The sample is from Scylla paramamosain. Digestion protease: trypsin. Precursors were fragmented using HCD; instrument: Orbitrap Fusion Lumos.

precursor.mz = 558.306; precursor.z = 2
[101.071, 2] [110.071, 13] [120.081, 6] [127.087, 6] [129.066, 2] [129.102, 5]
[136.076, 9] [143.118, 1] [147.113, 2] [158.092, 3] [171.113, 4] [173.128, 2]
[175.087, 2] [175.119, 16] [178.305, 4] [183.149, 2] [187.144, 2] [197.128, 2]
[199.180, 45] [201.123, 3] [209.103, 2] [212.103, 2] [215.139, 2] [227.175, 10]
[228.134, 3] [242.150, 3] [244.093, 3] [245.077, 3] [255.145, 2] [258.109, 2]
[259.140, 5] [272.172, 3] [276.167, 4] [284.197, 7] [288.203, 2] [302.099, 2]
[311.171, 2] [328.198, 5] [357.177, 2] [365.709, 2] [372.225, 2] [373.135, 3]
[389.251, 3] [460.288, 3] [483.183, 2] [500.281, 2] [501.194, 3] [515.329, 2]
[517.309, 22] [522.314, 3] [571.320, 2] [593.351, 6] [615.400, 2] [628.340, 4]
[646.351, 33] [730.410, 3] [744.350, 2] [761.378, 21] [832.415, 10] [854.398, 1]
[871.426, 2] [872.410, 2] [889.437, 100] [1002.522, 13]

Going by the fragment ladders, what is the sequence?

From precursor m/z 558.306 and charge 2+, the neutral mass comes to 1114.597 Da.

y ladder from the C-terminus, baseline water + proton = 19.018:
y1 175.119: +156.101 = R
y2 276.167: +101.048 = T
y3 389.251: +113.084 = L/I
y4 460.288: +71.037 = A
y5 517.309: +57.021 = G
y6 646.351: +129.042 = E
y7 761.378: +115.027 = D
y8 832.415: +71.037 = A
y9 889.437: +57.022 = G
y10 1002.522: +113.085 = L/I
Gap from the last y ion to MH+: 113.08 = L/I

The b series goes from the N-terminus, and its starting value is a proton (1.007):
b2 227.175: +226.168 = perhaps L/I + L/I
b3 284.197: +57.022 = G

The spectrum is assigned to LLGADEGAITR, calculated mass 1114.598 Da. The mass differences alone cannot distinguish L from I.

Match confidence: confident
Fragment ions: y9 at 889.437 | a2 at 199.180 | y6 at 646.351 | y5 at 517.309 | y7 at 761.378 | y1 at 175.119 | y10 at 1002.522 | y8 at 832.415 | b2 at 227.175 | b3 at 284.197 | y2-NH3 at 259.140 | LG internal at 171.113 | y6-H2O at 628.340 | y2 at 276.167 | GADE internal at 373.135 | y1-NH3 at 158.092 | y3 at 389.251 | GAD internal at 244.093 | y4 at 460.288 | LGA internal at 242.150 | DE internal at 245.077 | IT internal at 215.139 | y9-H2O at 871.426 | y3-NH3 at 372.225 | y9-NH3 at 872.410 | IT-H2O internal at 197.128 | GA-CO internal at 101.071 | y5-NH3 at 500.281 | GA internal at 129.066 | LGAD internal at 357.177 | DEG internal at 302.099 | EGA internal at 258.109 | y7-NH3 at 744.350 | IT-CO internal at 187.144 | LG-CO internal at 143.118